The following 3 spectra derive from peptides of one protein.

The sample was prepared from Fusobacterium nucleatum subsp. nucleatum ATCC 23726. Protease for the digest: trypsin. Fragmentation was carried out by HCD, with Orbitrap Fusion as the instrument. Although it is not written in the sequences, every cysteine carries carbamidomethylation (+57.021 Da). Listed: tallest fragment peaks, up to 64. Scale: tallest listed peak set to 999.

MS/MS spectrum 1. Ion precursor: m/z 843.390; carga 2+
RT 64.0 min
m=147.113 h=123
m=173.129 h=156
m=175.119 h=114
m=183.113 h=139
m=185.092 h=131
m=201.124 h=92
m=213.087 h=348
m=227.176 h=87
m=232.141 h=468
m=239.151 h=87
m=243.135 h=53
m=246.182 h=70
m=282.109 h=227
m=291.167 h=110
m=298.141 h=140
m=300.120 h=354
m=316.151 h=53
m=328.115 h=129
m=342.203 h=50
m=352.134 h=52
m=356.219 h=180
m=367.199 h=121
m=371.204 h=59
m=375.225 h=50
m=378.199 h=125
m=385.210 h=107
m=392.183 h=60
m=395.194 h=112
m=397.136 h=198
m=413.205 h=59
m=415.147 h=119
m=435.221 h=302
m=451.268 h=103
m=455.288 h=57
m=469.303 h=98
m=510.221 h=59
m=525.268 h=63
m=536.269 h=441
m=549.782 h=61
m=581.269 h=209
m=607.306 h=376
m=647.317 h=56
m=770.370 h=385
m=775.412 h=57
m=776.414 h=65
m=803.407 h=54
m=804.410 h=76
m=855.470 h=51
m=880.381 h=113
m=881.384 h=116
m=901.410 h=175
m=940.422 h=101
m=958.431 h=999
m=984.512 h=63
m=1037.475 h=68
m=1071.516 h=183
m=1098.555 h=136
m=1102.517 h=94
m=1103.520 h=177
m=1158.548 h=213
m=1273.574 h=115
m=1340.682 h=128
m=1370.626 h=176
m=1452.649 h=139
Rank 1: VTDPDSIGMYATGSGSK - confident, 99%
Ions assigned: 147.113 is y1, 173.129 is a2, 183.113 is b2-H2O, 185.092 is int. DP-CO, 201.124 is b2, 213.087 is int. DP, 282.109 is int. PDS-H2O, 291.167 is y3, 298.141 is b3-H2O, 300.120 is int. PDS, 316.151 is b3, 328.115 is int. DPD, 352.134 is int. GMY, 378.199 is y4, 385.210 is a4, 395.194 is b4-H2O, 413.205 is b4, 415.147 is int. DPDS, 435.221 is y5, 510.221 is b5-H2O, 536.269 is y6, 607.306 is y7, 770.370 is y8, 901.410 is y9, 940.422 is y10-H2O, 958.431 is y10, 1071.516 is y11, 1158.548 is y12, 1273.574 is y13, 1370.626 is y14

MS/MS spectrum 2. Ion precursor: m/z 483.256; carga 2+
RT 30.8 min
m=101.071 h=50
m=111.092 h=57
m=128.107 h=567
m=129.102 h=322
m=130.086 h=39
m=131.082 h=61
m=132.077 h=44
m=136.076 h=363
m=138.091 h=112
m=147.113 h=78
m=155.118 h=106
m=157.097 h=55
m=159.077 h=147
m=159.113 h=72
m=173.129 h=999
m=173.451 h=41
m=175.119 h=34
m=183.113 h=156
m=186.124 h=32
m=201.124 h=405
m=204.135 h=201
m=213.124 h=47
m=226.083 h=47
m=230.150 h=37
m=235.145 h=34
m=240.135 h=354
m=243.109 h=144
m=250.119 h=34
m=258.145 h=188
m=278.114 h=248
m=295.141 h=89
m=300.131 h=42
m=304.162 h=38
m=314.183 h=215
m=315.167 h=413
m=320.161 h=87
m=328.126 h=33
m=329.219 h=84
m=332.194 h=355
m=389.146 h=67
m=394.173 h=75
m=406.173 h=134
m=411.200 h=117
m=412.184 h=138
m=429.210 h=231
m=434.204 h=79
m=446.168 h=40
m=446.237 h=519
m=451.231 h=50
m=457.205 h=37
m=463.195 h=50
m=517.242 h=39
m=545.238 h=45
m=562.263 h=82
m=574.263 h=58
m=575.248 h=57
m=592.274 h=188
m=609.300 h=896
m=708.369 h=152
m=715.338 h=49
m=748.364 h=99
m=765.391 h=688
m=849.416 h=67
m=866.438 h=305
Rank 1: VTGVYNQGK - confident, 99%
Ions assigned: 101.071 is Imm-Q, 129.102 is y1-H2O, 130.086 is y1-NH3, 131.082 is int. TG-CO, 136.076 is Imm-Y, 147.113 is y1, 157.097 is int. GV, 159.077 is int. TG, 173.129 is a2, 183.113 is b2-H2O, 186.124 is y2-H2O, 201.124 is b2, 204.135 is y2, 230.150 is a3, 240.135 is b3-H2O, 243.109 is int. NQ, 250.119 is int. YN-CO, 258.145 is b3, 278.114 is int. YN, 300.131 is int. NQG, 314.183 is y3-H2O, 315.167 is y3-NH3, 320.161 is int. GVY, 332.194 is y3, 406.173 is int. YNQ, 429.210 is y4-NH3, 434.204 is int. GVYN, 446.237 is y4, 463.195 is int. YNQG, 592.274 is y5-NH3, 609.300 is y5, 708.369 is y6, 748.364 is y7-NH3, 765.391 is y7, 849.416 is y8-NH3, 866.438 is y8

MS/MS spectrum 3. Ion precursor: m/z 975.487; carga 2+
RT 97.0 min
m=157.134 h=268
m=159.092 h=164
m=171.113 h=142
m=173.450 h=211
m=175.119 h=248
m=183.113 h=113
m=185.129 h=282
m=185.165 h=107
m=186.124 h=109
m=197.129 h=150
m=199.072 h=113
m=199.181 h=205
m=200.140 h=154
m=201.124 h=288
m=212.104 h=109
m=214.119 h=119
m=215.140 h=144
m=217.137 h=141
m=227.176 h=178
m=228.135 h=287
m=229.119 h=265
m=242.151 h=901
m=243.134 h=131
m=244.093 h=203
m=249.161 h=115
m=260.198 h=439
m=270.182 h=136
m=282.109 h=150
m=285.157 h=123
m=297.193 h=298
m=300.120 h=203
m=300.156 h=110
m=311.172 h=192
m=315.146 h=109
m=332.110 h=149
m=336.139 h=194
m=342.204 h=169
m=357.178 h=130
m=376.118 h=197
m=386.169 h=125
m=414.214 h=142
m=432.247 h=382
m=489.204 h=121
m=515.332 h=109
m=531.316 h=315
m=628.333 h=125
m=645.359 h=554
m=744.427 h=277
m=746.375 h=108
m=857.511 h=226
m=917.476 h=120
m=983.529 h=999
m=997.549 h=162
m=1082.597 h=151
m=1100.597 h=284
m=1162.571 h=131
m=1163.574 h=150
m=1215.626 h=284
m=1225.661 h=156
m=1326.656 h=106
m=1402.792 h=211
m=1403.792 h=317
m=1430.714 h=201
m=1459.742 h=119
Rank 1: AIGMFSQDGGEIVNVGDIK - confident, 99%
Ions assigned: 157.134 is a2, 185.129 is b2, 242.151 is b3, 244.093 is int. GGE, 260.198 is y2, 300.156 is int. GEI, 336.139 is int. GMF, 342.204 is int. EIV, 357.178 is int. GGEI, 386.169 is int. NVGD, 432.247 is y4, 531.316 is y5, 628.333 is y6-NH3, 645.359 is y6, 744.427 is y7, 857.511 is y8, 1082.597 is y11-H2O, 1100.597 is y11, 1215.626 is y12, 1326.656 is y13-NH3, 1430.714 is y14

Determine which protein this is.
Autotransporter domain-containing protein (HMPREF0397_1624, D5REI9).